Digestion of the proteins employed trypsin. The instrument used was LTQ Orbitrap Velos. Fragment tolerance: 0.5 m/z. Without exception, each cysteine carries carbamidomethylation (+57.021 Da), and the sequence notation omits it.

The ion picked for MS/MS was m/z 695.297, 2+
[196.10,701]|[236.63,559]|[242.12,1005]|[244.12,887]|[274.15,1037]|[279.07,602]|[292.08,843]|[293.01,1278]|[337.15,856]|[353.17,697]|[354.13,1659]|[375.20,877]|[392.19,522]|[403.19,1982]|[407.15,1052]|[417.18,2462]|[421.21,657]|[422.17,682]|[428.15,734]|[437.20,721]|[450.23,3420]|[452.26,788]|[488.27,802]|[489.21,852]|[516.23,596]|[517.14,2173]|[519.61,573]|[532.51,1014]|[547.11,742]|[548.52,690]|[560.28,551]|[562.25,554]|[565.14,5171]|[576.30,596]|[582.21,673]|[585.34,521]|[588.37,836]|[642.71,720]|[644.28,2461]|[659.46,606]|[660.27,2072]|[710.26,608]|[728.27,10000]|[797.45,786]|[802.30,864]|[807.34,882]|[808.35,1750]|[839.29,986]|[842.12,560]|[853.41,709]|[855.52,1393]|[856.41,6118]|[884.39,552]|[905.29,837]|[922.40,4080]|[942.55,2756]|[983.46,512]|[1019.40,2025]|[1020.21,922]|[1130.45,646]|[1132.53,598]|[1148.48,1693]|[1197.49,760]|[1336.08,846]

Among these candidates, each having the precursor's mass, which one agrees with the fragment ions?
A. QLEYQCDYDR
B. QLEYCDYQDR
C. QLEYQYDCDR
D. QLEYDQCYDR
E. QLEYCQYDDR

Choose C, QLEYQYDCDR. Tally of matched b and y ions: 5 for A, 4 for B, 7 for C, 4 for D and 4 for E.

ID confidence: 99%
Identified fragments:
b2+	242.12
b3-H2O+	353.17
b3-NH3+	354.13
y3+	450.23
b4-H2O+	516.23
b4-NH3+	517.14
y4-H2O+	547.11
y4+	565.14
b5-H2O+	644.28
y5-H2O+	710.26
y5+	728.27
a6+	797.45
b6-H2O+	807.34
b6-NH3+	808.35
y6-NH3+	839.29
y6+	856.41
b7-H2O+	922.40
y7+	1019.40
y7+ isotope	1020.21
y8-H2O+	1130.45
y8+	1148.48
b9-H2O+	1197.49